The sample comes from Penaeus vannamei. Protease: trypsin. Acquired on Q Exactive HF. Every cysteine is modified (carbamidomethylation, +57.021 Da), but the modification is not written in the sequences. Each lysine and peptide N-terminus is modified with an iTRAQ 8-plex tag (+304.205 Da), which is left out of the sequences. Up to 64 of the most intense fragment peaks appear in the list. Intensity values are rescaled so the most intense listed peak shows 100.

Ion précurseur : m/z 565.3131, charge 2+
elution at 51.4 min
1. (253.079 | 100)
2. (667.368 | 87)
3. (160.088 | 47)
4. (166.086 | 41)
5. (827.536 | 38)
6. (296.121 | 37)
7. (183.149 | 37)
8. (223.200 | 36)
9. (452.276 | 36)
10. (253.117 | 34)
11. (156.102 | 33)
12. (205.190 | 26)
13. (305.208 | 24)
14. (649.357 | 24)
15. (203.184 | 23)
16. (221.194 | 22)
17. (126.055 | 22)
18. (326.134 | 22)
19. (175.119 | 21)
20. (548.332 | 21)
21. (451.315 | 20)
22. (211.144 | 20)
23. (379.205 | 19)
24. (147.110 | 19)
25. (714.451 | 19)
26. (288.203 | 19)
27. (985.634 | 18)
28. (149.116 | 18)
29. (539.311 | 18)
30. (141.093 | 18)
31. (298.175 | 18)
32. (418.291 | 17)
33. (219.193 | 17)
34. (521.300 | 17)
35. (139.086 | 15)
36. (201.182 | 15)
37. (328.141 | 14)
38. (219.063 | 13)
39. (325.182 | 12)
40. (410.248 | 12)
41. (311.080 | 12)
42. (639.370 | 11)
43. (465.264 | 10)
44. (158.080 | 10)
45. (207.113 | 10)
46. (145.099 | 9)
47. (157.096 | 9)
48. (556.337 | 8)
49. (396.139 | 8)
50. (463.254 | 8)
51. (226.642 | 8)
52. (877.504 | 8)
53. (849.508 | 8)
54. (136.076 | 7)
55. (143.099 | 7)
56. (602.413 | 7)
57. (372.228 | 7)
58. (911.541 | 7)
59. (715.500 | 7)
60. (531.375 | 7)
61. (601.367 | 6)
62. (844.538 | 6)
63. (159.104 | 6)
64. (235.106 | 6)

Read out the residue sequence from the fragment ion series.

The 2+ precursor at m/z 565.3131 corresponds to a neutral mass of 1128.612 Da.

Beginning at water plus a proton (19.018), read the y ions from the C-terminus:
y1 166.086: +147.068 = F
y2 253.117: +87.031 = S
y4 463.254: +210.137 = perhaps L/I + P (order unknown)
Taking the last y ion from MH+ leaves 666.36 = an unassigned stretch

b ions read from the N-terminal end; the starting point is a proton (1.007):
b1 452.276: +451.269 = F with the terminal +304.21
b2 539.311: +87.035 = S
b3 667.368: +128.057 = Q
b5 877.504: +210.136 = perhaps L/I + P (order unknown)
Delta (MH+ - H2O - last b): 234.10 = perhaps A + Y, or F + S, or H + P (order unknown)

Result: FSQ[210.136 Da]SF, incomplete where a mass is shown.

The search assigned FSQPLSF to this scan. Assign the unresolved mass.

The gap of 210.136 is PL, calculated 210.137.
Its calculated mass is 1128.612 Da, and the precursor gives 1128.612.

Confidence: 0.95
Peak assignments:
y(1): 166.086
y(2): 253.117
y(4): 463.254
b(1): 452.276
b(2): 539.311
b(3): 667.368
b(5): 877.504
y(2)-H2O: 235.106
b(2)-H2O: 521.300
b(3)-H2O: 649.357
a(3): 639.370
a(5): 849.508
int PLS: 298.175